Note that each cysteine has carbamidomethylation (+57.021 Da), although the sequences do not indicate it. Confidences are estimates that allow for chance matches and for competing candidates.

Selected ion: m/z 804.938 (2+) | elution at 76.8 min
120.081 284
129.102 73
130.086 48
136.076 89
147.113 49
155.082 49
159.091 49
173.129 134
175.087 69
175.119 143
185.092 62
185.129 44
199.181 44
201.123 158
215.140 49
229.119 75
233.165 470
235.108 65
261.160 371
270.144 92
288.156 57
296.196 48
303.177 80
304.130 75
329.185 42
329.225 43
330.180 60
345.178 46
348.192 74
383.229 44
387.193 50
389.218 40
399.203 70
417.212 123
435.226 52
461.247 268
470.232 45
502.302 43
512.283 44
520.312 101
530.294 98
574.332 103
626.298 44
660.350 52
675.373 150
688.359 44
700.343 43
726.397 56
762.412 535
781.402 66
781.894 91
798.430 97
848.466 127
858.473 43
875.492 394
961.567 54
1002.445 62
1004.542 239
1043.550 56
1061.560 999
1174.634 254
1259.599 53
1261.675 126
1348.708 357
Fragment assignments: 175.119 is y1, 303.177 is y2, 461.247 is y4, 574.332 is y5, 675.373 is y6, 762.412 is y7, 875.492 is y8, 1004.542 is y9, 1061.560 is y10, 1174.634 is y11, 1261.675 is y12, 1348.708 is y13, 261.160 is b2, 348.192 is b3, 435.226 is b4, 858.473 is y8-NH3, 1043.550 is y10-H2O, 330.180 is b3-H2O, 417.212 is b4-H2O, 530.294 is b5-H2O, 233.165 is a2, 173.129 is int. SL-CO, 201.123 is int. SL, 215.140 is int. TI, 235.108 is int. FS, 270.144 is int. SSL-H2O, 288.156 is int. SSL, 345.178 is int. SSLG, 120.081 is Imm-F
Candidate: LFSSLGELSTISAQR
Match confidence: 99%
Modifications: none; Share of listed intensity explained: 74%; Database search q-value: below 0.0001; From protein: SH3 and multiple ankyrin repeat domains protein 3 (Shank3, Q4ACU6); Position in protein: 1536-1550; Taxon: Mus musculus; Residues the ladder does not order: L1-F2, S12-A13

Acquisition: Organism of origin: Mus musculus. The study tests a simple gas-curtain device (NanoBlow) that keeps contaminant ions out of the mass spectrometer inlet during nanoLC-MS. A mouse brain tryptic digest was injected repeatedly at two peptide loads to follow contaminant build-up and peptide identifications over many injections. Conditions of this sample: material: brain tryptic digest; dose: 100 ng peptide injected. Proteins were cut into peptides with trypsin. Fragmentation by HCD; spectra measured on Q Exactive.